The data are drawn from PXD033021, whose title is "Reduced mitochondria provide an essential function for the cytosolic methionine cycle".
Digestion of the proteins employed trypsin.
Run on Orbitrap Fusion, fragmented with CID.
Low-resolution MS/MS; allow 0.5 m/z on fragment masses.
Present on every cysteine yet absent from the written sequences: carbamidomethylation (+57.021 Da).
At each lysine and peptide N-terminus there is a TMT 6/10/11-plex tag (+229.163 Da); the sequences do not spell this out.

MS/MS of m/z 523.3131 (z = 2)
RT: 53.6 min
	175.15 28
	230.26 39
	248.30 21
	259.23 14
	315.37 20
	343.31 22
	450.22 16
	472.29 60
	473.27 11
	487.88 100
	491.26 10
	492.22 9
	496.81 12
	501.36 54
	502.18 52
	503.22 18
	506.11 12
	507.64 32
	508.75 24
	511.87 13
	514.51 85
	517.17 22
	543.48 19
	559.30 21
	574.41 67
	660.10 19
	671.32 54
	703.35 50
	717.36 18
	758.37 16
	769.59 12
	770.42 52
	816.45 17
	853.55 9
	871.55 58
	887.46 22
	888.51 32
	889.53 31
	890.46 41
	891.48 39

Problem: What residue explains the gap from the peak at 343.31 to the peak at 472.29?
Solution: The distance between the peaks is 128.98, which fits the residue mass of glutamate (E), 129.04.

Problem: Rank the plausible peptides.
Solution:
- IEAQVTR | 0.99

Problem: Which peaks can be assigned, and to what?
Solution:
514.51,prec-H2O++
574.41,y5+
472.29,b2+
871.55,b6+
671.32,b4+
770.42,b5+
703.35,y6+
175.15,y1+
343.31,b1+
315.37,a1+
543.48,b3+
259.23,y2-NH3+
473.27,b2+ 13C
853.55,b6-H2O+

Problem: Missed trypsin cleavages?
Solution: No, none.

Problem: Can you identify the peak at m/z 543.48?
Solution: m/z: 543.48 | Ion: b3+ | Description: the first 3 residues (IEA), charge 1+

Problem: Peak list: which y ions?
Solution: y1, y5 and y6.

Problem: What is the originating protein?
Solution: Uncharacterized protein (PAPYR_9687, A0ABQ8U7T9), residues 280 to 286.